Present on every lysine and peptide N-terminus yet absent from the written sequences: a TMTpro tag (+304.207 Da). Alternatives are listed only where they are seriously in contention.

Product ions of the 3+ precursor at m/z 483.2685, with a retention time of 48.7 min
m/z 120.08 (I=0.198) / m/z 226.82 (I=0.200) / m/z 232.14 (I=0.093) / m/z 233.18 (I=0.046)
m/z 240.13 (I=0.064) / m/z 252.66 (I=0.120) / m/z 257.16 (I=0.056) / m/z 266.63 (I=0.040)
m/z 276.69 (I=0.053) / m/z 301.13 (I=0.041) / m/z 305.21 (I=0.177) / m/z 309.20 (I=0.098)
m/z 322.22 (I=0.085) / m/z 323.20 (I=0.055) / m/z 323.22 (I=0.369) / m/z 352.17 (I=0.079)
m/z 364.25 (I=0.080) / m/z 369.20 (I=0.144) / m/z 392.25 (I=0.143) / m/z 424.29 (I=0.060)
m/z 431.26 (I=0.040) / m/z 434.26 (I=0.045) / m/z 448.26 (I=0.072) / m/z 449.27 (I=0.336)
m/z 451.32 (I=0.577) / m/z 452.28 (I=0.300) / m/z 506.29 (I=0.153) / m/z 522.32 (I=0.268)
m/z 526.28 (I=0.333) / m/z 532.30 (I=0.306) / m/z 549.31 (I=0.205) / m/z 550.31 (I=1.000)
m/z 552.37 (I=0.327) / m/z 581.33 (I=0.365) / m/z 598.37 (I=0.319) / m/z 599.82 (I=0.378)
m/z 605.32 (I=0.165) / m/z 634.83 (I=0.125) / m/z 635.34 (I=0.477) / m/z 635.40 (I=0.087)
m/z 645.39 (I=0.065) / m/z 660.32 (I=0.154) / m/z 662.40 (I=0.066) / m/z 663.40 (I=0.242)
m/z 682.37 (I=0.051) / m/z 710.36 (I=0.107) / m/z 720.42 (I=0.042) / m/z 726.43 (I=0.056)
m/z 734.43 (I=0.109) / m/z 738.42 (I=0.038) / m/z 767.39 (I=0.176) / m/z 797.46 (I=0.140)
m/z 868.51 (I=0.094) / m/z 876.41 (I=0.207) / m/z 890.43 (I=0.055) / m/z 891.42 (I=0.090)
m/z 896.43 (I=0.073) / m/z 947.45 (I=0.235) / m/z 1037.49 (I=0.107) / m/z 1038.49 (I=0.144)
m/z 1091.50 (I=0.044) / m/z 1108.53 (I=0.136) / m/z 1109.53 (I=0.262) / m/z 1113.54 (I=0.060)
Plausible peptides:
- FEEGETK (prob. 0.99)
Mods: only the fixed ones
Chemical formula: C52[13C]14H104N10[15N]4O21
Calculated monoisotopic mass: 1446.7852 Da
Share of listed intensity explained: 25%
Bonds covered: 6 of 6
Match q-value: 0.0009
From protein: Phosphoglycerate kinase (pgk, P62410)
Observed mass: 1446.784 Da
Stretches of unproven order: none
Interpreted peaks:
451.32 y1
581.33 b2
552.37 y2
452.28 b1
663.40 y3-H2O
120.08 F immonium
305.21 intact tag
767.39 b4
710.36 b3
896.43 b5
424.29 a1
276.69 y2++
682.37 a3
720.42 y4-H2O

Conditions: The sample analysed here came from Bdellovibrio bacteriovorus HD100. Experimental condition: strain: HD100 and K-12 MG1655; material: cell pellet; genotype: wild type; medium: Ca/HEPES buffer. Proteolysis: trypsin. The data come from Orbitrap Fusion Lumos.